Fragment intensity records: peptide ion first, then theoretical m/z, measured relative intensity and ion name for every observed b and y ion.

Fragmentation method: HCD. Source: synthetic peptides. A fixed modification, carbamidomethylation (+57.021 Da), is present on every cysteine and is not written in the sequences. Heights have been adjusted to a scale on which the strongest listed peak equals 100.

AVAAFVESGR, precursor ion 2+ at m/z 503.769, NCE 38
(171.113, 100) (b2)
(175.119, 16) (y1)
(232.140, 6) (y2)
(242.150, 63) (b3)
(313.187, 8) (b4)
(319.172, 41) (y3)
(347.680, 2) (y6++)
(448.215, 38) (y4)
(547.283, 40) (y5)
(694.352, 41) (y6)
(765.389, 28) (y7)
(836.426, 55) (y8)

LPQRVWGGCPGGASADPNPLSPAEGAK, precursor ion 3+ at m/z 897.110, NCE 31
(147.113, 4) (y1)
(211.144, 6) (b2)
(275.171, 12) (y3)
(404.214, 5) (y4)
(435.240, 17) (y9++)
(475.251, 4) (y5)
(492.261, 4) (y10++)
(495.304, 8) (b4)
(527.766, 6) (b9++)
(540.788, 27) (y11++)
(572.304, 76) (y6)
(594.372, 11) (b5)
(598.301, 8) (y12++)
(604.803, 3) (b11++)
(633.314, 11) (b12++)
(633.820, 6) (y13++)
(659.336, 44) (y7)
(668.833, 12) (b13++)
(677.336, 2) (y14++)
(712.349, 7) (b14++)
(712.854, 5) (y15++)
(747.867, 1) (b15++)
(772.420, 9) (y8)
(780.452, 20) (b6)
(805.381, 17) (b16++)
(818.402, 17) (y18++)
(837.473, 8) (b7)
(853.907, 1) (b17++)
(869.473, 100) (y9)
(894.494, 10) (b8)
(910.928, 6) (b18++)
(983.516, 12) (y10)
(1054.525, 49) (b9)
(1080.568, 85) (y11)
(1195.595, 16) (y12)
(1208.599, 5) (b11)
(1265.621, 5) (b12)
(1266.632, 13) (y13)
(1336.658, 8) (b13)
(1353.664, 9) (y14)
(1423.690, 2) (b14)
(1424.702, 3) (y15)
(1494.727, 5) (b15)
(1609.754, 20) (b16)

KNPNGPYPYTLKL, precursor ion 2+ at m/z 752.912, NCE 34
(132.102, 12) (y1)
(243.145, 42) (b2)
(260.197, 100) (y2)
(340.198, 8) (b3)
(373.281, 21) (y3)
(474.329, 17) (y4)
(631.843, 17) (y11++)
(734.445, 75) (y6)
(771.378, 42) (b7)
(994.561, 12) (y8)
(1031.495, 17) (b9)
(1051.582, 38) (y9)
(1132.542, 25) (b10)
(1245.626, 33) (b11)
(1262.678, 87) (y11)
(1376.721, 8) (y12)

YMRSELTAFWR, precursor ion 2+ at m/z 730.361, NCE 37
(175.119, 100) (y1)
(295.111, 5) (b2)
(361.198, 18) (y2)
(451.212, 18) (b3)
(508.267, 12) (y3)
(579.304, 16) (y4)
(583.309, 5) (y9++)
(648.830, 7) (y10++)
(667.287, 29) (b5)
(680.352, 30) (y5)
(780.371, 6) (b6)
(793.436, 38) (y6)
(881.419, 16) (b7)
(922.478, 20) (y7)
(952.456, 50) (b8)
(1009.510, 66) (y8)
(1099.524, 37) (b9)

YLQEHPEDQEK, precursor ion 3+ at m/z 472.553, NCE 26
(147.113, 5) (y1)
(276.155, 2) (y2)
(277.155, 18) (b2)
(373.172, 20) (y6++)
(404.214, 4) (y3)
(405.213, 2) (b3)
(441.701, 13) (y7++)
(506.223, 11) (y8++)
(506.722, 7) (b8++)
(519.241, 3) (y4)
(570.252, 77) (y9++)
(570.751, 44) (b9++)
(626.794, 100) (y10++)
(648.284, 3) (y5)
(671.315, 3) (b5)
(745.336, 34) (y6)
(882.395, 9) (y7)
(1011.438, 3) (y8)
(1012.437, 1) (b8)

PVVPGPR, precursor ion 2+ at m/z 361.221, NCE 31
(175.119, 29) (y1)
(197.128, 79) (b2)
(213.627, 6) (y4++)
(272.172, 4) (y2)
(296.197, 7) (b3)
(329.193, 5) (y3)
(426.246, 100) (y4)
(525.314, 50) (y5)
(624.383, 22) (y6)

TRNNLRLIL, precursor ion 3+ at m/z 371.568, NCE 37
(132.102, 26) (y1)
(258.156, 7) (b2)
(372.199, 8) (b3)
(378.217, 100) (b6++)
(434.759, 10) (b7++)
(486.242, 26) (b4)
(514.371, 7) (y4)
(599.326, 17) (b5)
(627.455, 2) (y5)
(868.511, 3) (b7)

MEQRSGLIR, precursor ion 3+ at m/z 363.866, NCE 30
(175.119, 39) (y1)
(261.090, 2) (b2)
(288.203, 9) (y2)
(351.224, 6) (y6++)
(401.287, 4) (y3)
(415.254, 70) (y7++)
(458.239, 1) (b8++)
(458.309, 10) (y4)
(479.775, 100) (y8++)
(545.341, 17) (y5)

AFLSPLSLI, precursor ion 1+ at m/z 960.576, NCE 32
(132.102, 2) (y1)
(219.113, 41) (b2)
(245.186, 6) (y2)
(332.197, 30) (b3)
(419.229, 35) (b4)
(445.302, 4) (y4)
(516.282, 24) (b5)
(542.355, 100) (y5)
(629.366, 26) (b6)
(716.398, 13) (b7)
(829.482, 6) (b8)

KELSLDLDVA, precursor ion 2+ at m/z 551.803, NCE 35
(189.123, 29) (y2)
(258.145, 4) (b2)
(343.690, 4) (b6++)
(371.229, 18) (b3)
(400.232, 2) (b7++)
(457.745, 3) (b8++)
(458.261, 9) (b4)
(571.345, 15) (b5)
(686.372, 42) (b6)
(799.456, 12) (b7)
(914.483, 100) (b8)
(1013.551, 3) (b9)

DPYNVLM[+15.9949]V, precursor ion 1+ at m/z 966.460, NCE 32
(213.087, 21) (b2)
(265.122, 19) (y2)
(376.150, 33) (b3)
(378.206, 18) (y3)
(490.193, 100) (b4)
(589.262, 71) (b5)
(702.346, 16) (b6)

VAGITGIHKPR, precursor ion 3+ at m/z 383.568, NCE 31
(171.113, 40) (b2)
(175.119, 16) (y1)
(228.134, 4) (b3)
(269.166, 38) (y4++)
(272.172, 56) (y2)
(325.708, 9) (y5++)
(354.219, 28) (y6++)
(400.267, 45) (y3)
(404.743, 83) (y7++)
(442.266, 2) (b5)
(461.285, 14) (y8++)
(489.796, 46) (y9++)
(525.314, 41) (y10++)
(537.326, 100) (y4)
(650.410, 17) (y5)
(707.431, 75) (y6)
(808.479, 98) (y7)
(921.563, 2) (y8)
(978.584, 2) (y9)

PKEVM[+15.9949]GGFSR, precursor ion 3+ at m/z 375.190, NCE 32
(175.119, 17) (y1)
(205.113, 4) (y3++)
(226.155, 11) (b2)
(262.151, 32) (y2)
(355.198, 13) (b3)
(409.219, 30) (y3)
(454.266, 5) (b4)
(466.241, 29) (y4)
(513.755, 6) (y9++)
(523.262, 100) (y5)
(670.298, 3) (y6)
(769.366, 2) (y7)
(898.409, 2) (y8)